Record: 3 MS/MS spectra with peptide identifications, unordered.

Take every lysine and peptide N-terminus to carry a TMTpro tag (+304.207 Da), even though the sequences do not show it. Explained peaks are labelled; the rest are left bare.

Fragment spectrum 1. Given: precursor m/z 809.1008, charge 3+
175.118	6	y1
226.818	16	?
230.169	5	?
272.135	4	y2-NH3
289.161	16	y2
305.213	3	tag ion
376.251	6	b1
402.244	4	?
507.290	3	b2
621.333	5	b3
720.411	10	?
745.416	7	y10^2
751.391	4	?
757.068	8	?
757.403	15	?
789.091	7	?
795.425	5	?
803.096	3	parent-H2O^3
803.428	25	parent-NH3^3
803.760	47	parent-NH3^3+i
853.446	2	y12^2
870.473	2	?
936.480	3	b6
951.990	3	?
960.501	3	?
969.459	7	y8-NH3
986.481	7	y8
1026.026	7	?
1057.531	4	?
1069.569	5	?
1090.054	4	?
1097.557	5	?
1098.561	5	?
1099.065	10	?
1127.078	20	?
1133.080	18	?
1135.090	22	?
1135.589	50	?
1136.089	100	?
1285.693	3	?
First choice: AMNVSEAKPM(ox)APRENR (prob. 99%)

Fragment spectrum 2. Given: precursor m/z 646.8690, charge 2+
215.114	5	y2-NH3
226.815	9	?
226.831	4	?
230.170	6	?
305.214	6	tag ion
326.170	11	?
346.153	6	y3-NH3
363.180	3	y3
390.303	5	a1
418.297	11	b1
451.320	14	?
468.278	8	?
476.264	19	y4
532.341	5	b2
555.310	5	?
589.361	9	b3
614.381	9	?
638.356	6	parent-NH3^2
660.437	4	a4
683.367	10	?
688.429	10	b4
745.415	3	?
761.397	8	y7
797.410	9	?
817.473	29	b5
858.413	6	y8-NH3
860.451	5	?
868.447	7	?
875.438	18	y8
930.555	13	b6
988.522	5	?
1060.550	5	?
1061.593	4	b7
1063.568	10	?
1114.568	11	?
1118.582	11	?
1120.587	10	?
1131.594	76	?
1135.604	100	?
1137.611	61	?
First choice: LNGVELMGR (prob. 99%)
Looks chimeric with: YSQNAPLDMYK (3+, m/z 646.68): y1 451.320, b2 555.310, y2 614.381, b3 683.367, b4 797.410, y4 860.451, b5 868.447

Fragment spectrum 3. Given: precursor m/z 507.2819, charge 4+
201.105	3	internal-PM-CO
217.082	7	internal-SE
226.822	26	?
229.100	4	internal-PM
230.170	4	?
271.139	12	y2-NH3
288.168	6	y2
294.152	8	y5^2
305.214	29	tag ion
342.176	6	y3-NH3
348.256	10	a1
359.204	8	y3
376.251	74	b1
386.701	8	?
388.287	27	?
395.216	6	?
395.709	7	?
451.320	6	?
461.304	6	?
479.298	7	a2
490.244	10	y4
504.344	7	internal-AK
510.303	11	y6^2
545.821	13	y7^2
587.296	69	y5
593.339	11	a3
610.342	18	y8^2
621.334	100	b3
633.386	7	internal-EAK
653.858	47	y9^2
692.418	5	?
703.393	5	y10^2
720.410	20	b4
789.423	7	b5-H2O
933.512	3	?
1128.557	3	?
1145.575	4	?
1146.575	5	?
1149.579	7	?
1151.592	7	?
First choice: AMNVSEAKPMAP(ox)R (prob. 90%); or AMNVSEAKPM(ox)APR (prob. 5%)
The fragments leave the site open.

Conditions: Organism: Bdellovibrio bacteriovorus HD100. Experimental condition: strain: HD100 and K-12 MG1655; material: cell pellet; genotype: wild type; medium: Ca/HEPES buffer. enzyme=trypsin. Measured on Orbitrap Fusion Lumos.